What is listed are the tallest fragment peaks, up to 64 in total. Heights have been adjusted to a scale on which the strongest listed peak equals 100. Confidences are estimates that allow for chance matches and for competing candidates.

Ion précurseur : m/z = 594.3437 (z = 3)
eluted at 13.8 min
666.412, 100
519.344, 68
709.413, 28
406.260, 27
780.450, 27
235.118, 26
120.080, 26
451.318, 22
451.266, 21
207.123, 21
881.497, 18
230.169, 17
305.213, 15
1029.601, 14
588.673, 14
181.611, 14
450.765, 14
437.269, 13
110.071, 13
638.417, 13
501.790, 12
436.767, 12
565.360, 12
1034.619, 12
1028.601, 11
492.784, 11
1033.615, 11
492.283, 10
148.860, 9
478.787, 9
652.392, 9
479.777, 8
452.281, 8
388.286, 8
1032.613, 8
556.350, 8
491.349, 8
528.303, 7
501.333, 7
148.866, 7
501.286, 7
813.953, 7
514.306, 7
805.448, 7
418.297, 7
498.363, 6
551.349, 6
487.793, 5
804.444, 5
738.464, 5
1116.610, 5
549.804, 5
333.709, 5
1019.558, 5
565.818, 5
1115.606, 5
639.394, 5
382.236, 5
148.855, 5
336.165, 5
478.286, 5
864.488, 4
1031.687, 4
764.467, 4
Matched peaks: y1 at 451.318 | y2 at 565.360 | y3 at 652.392 | y4 at 709.413 | y5 at 780.450 | y6 at 881.497 | y8 at 1115.606 | b1 at 406.260 | b2 at 519.344 | b3 at 666.412 | b5(2+) at 450.765 | b6(2+) at 501.286 | b2-18 at 501.333 | b6-18(2+) at 492.283 | a2 at 491.349 | a3 at 638.417 | PH-28 internal at 207.123 | PH internal at 235.118 | PHT internal at 336.165 | imm H at 110.071 | imm F at 120.080 | intact tag at 305.213 | b6-18(2+)+i at 492.784 | y8+i at 1116.610
Peptide: [TMTpro]-TIFPHTAGSNK[TMTpro] [high]
Modified residues: a TMTpro tag on the N-terminus and a TMTpro tag on K11; Calculated monoisotopic mass: 1780.0129 Da; Error: -2.0 ppm; Matched intensity: 60%; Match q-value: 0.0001; Measured neutral mass: 1780.009 Da

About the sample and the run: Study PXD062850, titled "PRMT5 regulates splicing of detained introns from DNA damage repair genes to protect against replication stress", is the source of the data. Organism(s): Homo sapiens. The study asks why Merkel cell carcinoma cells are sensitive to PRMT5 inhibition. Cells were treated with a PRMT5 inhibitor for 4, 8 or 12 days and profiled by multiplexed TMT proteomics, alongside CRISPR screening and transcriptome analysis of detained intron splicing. The sample: material: Merkel cell carcinoma cells. Protease: trypsin. MS2 spectra: HCD, acquired on Orbitrap Eclipse.